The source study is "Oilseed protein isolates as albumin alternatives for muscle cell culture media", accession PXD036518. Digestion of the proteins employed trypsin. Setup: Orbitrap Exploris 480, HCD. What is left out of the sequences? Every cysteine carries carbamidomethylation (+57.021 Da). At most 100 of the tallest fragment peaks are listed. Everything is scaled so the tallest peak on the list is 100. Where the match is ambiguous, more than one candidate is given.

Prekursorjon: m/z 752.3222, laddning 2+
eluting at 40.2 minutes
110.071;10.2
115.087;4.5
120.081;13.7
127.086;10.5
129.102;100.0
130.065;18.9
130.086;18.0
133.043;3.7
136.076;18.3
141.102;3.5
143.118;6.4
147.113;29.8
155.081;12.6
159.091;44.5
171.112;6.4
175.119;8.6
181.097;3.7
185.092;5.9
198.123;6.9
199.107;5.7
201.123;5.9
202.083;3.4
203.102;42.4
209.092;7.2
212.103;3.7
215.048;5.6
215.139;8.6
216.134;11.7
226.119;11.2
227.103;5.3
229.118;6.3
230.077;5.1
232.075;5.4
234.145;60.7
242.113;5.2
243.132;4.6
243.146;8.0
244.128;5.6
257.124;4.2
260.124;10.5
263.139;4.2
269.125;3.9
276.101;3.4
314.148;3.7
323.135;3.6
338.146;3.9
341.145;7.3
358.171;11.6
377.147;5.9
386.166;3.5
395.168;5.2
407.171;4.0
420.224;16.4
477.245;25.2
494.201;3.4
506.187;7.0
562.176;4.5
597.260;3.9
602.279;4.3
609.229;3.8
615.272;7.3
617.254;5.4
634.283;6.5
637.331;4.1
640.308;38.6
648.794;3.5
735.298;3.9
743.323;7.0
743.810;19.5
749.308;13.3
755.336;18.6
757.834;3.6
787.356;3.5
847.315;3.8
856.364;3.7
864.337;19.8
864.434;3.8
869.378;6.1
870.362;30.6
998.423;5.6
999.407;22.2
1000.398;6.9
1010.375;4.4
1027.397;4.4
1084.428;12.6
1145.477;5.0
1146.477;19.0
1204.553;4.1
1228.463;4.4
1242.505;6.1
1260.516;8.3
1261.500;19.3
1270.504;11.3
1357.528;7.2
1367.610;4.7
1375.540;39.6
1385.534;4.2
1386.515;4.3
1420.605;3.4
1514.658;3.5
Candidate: KNDFEN[+0.9840]DYGWSK
Confidence in the match: 0.99
Calculated monoisotopic mass: 1502.6314 Da | Precursor mass error: -1.0 ppm | Intensity explained: 66% | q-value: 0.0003 | Precursor neutral mass: 1502.630 Da | Order not fixed by the main ion series: none
Identified fragments: 129.102: y1-H2O, 234.145: y2, 159.091: immonium W, 1375.540: y11, 640.308: y5, 870.362: y7, 147.113: y1, 477.245: y4, 999.407: y8, 864.337: b7, 743.810: parent-NH3(2+), 1261.500: y10, 1146.477: y9, 755.336: y6, 136.076: immonium Y, 130.086: y1-NH3, 420.224: y3, 120.081: immonium F, 749.308: b6, 1084.428: b9, 216.134: y2-H2O, 358.171: b3, 1270.504: b10, 226.119: b2-NH3, 243.146: b2, 341.145: b3-NH3, 1357.528: b11, 506.187: internal NDFE, 743.323: parent-H2O(2+), 634.283: b5, 1242.505: a10, 377.147: internal NDF, 617.254: b5-NH3, 230.077: internal ND, 1010.375: b8-NH3, 1027.397: b8, 407.171: internal YGW, 847.315: b7-NH3, 202.083: internal ND-CO, 494.201: internal YGWS